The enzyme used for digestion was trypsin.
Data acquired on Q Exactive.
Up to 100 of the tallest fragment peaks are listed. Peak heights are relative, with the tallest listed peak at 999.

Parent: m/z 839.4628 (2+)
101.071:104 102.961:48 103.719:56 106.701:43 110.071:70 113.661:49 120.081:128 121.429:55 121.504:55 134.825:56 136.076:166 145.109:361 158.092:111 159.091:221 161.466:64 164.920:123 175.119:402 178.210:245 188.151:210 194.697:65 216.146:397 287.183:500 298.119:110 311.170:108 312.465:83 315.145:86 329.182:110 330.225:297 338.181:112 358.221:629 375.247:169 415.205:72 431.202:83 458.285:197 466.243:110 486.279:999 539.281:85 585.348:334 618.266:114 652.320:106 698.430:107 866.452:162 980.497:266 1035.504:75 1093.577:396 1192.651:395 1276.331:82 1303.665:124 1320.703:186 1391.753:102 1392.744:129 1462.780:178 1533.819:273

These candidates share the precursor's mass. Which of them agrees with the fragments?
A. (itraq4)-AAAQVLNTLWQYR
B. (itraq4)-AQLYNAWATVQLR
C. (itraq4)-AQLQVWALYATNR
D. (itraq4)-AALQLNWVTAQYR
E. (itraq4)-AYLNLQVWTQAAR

Answer: A
Count the b and y ions that match: 17 for A, 3 for B, 5 for C, 7 for D and 3 for E.

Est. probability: 0.99
Annotation:
101.071,Imm-Q
136.076,Imm-Y
145.109,tag ion
158.092,y1-NH3+
159.091,Imm-W
175.119,y1+
188.151,a1+
216.146,b1+
287.183,b2+
311.170,LNT-H2O internal
315.145,WQ internal
329.182,LNT internal
330.225,a3+
338.181,y2+
358.221,b3+
458.285,a4+
466.243,y3+
486.279,b4+
585.348,b5+
652.320,y4+
698.430,b6+
866.452,y6+
980.497,y7+
1093.577,y8+
1192.651,y9+
1303.665,y10-NH3+
1320.703,y10+
1391.753,y11+
1462.780,y12+